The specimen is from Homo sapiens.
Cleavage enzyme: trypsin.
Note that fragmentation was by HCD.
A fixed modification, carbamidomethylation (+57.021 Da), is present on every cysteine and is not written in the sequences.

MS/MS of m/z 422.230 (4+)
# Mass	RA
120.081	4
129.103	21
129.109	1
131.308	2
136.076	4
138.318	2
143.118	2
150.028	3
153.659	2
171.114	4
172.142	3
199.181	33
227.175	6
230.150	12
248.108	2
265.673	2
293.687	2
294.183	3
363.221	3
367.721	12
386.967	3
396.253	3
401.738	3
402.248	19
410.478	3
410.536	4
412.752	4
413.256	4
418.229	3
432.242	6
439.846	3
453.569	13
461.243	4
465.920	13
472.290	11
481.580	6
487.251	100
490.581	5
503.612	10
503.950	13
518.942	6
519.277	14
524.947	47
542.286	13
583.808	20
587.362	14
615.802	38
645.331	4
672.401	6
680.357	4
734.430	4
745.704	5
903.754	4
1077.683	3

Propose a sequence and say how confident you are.
LLTKM(+15.99)GYEFGKGLGR - probable

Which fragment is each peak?
120.081 → imm. F
136.076 → imm. Y
143.118 → GL-CO internal
171.114 → GL internal
199.181 → a2
227.175 → b2
230.150 → TK internal
265.673 → y5 2+
294.183 → y6 2+
367.721 → y7 2+
402.248 → y4
432.242 → y8 2+
453.569 → y12 3+
487.251 → y13 3+
524.947 → y14 3+
542.286 → y10 2+
587.362 → y6
615.802 → y11 2+
734.430 → y7

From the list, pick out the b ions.
b2.

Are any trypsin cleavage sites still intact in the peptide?
Cleavage was missed after K4 and K11, for a total of 2.

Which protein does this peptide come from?
Zinc finger CCCH-type with G patch domain-containing protein (ZGPAT, Q8N5A5), residues 340 to 354.